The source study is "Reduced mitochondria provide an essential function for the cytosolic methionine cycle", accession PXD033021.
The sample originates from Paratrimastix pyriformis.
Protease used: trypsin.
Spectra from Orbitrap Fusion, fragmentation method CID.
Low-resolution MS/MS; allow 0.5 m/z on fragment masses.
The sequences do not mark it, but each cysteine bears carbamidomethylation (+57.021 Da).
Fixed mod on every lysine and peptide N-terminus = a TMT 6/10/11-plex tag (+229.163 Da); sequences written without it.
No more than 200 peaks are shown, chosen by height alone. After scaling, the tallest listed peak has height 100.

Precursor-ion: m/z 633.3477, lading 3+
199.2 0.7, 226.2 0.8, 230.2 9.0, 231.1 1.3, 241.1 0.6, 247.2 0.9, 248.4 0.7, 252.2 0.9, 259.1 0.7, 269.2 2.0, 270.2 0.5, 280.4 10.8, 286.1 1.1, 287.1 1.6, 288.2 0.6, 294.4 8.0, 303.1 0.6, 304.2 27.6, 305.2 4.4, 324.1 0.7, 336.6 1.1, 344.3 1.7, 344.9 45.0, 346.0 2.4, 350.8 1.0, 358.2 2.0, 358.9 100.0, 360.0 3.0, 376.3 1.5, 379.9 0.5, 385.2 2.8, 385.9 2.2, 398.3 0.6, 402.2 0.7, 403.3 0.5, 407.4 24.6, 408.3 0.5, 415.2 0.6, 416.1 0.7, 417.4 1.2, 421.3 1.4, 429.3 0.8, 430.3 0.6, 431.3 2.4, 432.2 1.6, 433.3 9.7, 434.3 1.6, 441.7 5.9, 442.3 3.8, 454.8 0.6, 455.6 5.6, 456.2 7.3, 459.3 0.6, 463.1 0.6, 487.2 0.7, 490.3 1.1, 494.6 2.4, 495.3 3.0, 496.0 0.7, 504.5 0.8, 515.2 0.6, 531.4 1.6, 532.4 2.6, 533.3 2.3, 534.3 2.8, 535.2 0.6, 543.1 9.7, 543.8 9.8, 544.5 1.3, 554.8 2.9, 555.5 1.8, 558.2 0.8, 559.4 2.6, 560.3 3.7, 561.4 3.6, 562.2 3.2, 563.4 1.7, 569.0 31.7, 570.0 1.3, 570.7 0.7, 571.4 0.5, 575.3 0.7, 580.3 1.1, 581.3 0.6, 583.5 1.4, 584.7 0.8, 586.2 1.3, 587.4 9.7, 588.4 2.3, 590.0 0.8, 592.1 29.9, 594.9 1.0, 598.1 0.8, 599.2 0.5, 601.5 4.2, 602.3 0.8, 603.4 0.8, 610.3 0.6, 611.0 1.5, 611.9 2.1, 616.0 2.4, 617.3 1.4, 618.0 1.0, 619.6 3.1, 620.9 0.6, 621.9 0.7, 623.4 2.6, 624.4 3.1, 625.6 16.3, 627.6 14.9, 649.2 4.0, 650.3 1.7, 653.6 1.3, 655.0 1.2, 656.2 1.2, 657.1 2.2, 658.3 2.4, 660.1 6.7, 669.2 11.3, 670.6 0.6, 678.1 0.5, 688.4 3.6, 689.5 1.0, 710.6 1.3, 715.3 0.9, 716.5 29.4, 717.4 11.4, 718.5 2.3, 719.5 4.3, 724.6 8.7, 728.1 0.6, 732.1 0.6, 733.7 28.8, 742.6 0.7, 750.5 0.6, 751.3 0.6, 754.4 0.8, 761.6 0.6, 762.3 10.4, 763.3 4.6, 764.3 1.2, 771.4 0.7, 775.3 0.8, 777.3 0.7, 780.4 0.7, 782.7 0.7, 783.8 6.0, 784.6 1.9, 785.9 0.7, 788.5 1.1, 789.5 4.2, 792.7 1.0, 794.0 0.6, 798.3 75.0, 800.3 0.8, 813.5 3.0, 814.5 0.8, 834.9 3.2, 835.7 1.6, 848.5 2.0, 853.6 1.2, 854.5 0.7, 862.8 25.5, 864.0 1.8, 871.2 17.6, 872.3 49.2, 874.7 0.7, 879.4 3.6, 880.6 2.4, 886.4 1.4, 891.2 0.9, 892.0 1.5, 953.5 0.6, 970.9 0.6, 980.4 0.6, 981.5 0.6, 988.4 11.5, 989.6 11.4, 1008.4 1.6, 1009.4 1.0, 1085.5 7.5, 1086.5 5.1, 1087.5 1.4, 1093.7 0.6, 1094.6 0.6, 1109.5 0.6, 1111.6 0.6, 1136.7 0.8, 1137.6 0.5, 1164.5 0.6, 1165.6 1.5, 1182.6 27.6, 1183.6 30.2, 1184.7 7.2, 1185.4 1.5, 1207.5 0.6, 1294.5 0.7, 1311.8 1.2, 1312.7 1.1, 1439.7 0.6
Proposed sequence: KEPPPELSEEER
ID confidence: almost certain
Modifications: only the fixed ones
Elemental formula: C77[13C]8H138N18[15N]2O28
Calculated mass: 1897.0199 Da
Matched intensity: 56%
From protein: Hsp70-Hsp90 organizing protein 2 (PAPYR_10873, A0ABQ8U510)
Species: Paratrimastix pyriformis
Matched peaks: 304.2 -> y2+, 358.9 -> b2++, 407.4 -> b3++, 433.3 -> y3+, 434.3 -> y3+ M+1, 494.6 -> y8++, 543.8 -> y9++, 559.4 -> a1+, 569.0 -> b6++, 587.4 -> b1+, 588.4 -> b1+ M+1, 592.1 -> y10++, 625.6 -> b7++, 627.6 -> p-H2O+++, 649.2 -> y5+, 650.3 -> y5+ M+1, 669.2 -> b8++, 688.4 -> a2+, 716.5 -> b2+, 717.4 -> b2+ M+1, 724.6 -> b9-H2O++, 733.7 -> b9++, 762.3 -> y6+, 763.3 -> y6+ M+1, 798.3 -> b10++, 813.5 -> b3+, 814.5 -> b3+ M+1, 862.8 -> b11++, 988.4 -> y8+, 1085.5 -> y9+, 1086.5 -> y9+ M+1, 1182.6 -> y10+